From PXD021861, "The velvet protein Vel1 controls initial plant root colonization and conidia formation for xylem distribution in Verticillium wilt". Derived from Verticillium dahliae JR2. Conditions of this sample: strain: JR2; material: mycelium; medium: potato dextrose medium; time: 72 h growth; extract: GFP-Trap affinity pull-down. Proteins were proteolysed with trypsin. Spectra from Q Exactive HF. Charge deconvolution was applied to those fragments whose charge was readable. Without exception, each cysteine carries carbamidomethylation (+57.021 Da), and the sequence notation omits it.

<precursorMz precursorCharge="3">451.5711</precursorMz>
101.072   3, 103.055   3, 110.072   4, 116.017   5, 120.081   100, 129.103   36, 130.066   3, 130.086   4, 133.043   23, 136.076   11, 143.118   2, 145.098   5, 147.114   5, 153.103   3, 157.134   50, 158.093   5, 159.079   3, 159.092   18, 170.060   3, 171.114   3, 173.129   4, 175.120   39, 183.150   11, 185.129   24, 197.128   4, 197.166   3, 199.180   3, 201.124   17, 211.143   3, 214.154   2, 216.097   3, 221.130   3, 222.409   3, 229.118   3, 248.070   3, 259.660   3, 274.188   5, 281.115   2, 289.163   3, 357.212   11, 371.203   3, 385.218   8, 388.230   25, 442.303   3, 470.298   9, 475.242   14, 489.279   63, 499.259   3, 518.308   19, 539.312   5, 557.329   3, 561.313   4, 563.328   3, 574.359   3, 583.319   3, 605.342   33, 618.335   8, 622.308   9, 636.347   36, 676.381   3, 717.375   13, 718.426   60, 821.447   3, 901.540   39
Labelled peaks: y1 at 175.120 | y2 at 274.188 | y3 at 388.230 | y4 at 489.279 | y5 at 636.347 | b3 at 357.212 | b4 at 470.298 | b5 at 557.329 | y1-NH3 at 158.093 | y3-NH3 at 371.203 | y5-H2O at 618.335 | a4 at 442.303 | F immonium at 120.081 | C(cam) immonium at 133.043
Assignment: KLDLSCFTNVR
Confidence: very high, 99%
Precursor mass error: -0.3 ppm
Cleavages seen: 8 of 10
Species: Verticillium dahliae
Neutral mass: 1351.691 Da